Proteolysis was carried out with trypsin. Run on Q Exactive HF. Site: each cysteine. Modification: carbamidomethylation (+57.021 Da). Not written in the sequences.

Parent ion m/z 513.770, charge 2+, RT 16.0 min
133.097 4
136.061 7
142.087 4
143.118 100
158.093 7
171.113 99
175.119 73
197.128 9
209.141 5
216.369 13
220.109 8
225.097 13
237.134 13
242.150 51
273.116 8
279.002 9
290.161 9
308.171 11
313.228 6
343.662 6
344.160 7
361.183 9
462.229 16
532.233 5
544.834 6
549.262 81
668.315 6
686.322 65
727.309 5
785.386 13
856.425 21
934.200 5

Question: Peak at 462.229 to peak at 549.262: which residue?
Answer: The distance between the peaks is 87.033, which fits the residue mass of serine (S), 87.032.

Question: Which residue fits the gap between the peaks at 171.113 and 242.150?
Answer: gap=71.037; residue=alanine (A); residue mass=71.037

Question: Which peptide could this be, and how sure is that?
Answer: AVAVHSTADR
How sure: 0.99

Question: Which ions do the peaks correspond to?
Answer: {"a2": 143.118, "y1-NH3": 158.093, "b2": 171.113, "y1": 175.119, "int VH-CO": 209.141, "int HS": 225.097, "int VH": 237.134, "b3": 242.150, "y2-NH3": 273.116, "int AVH": 308.171, "y6++": 343.662, "y3-NH3": 344.160, "y3": 361.183, "y4": 462.229, "y5-NH3": 532.233, "y5": 549.262, "y6-H2O": 668.315, "y6": 686.322, "y7": 785.386, "y8": 856.425}

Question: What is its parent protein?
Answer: Biotin carboxylase (accC, B4EX26, Proteus mirabilis), residues 28 to 37.